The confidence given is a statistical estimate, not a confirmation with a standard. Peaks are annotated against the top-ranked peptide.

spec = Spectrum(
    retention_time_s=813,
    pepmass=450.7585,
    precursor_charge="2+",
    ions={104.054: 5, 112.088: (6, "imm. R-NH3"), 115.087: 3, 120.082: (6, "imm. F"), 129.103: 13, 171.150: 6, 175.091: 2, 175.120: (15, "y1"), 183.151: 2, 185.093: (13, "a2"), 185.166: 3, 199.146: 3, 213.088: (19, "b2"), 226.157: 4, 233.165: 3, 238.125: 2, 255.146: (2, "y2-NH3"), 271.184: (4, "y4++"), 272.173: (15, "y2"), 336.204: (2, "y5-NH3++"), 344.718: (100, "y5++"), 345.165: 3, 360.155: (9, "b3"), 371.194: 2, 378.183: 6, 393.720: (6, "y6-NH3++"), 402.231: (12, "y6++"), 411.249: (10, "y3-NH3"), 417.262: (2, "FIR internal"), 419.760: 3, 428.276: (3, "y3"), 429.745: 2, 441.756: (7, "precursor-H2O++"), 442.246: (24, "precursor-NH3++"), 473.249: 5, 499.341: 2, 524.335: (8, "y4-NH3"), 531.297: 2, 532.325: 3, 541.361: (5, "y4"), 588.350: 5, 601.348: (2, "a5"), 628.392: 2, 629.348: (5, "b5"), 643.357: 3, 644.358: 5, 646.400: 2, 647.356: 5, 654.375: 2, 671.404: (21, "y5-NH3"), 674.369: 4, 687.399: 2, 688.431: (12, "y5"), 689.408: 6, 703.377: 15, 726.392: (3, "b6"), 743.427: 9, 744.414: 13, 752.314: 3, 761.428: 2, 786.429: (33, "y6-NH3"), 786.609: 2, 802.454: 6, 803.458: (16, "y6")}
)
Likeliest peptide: PDFIRPR 99%
PTMs: none | Source protein: Methionine--tRNA ligase (metG, A0A4P6HNU1) | Termini: one end was not made by the enzyme | Stretches of unproven order: none

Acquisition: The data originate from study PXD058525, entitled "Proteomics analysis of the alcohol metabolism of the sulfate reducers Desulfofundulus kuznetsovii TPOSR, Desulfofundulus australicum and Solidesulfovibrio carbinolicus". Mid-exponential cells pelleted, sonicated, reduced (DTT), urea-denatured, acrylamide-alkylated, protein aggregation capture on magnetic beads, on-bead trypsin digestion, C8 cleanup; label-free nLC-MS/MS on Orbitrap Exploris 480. Conditions of this sample: material: cells; genotype: wild type; treatment: electron donor: ethanol; dose: 20 mM; medium: sulfate basal medium with cobalt and vitamin B12; time: mid-exponential phase. Proteins were digested with trypsin. Spectra from Orbitrap Exploris 480, fragmentation method HCD.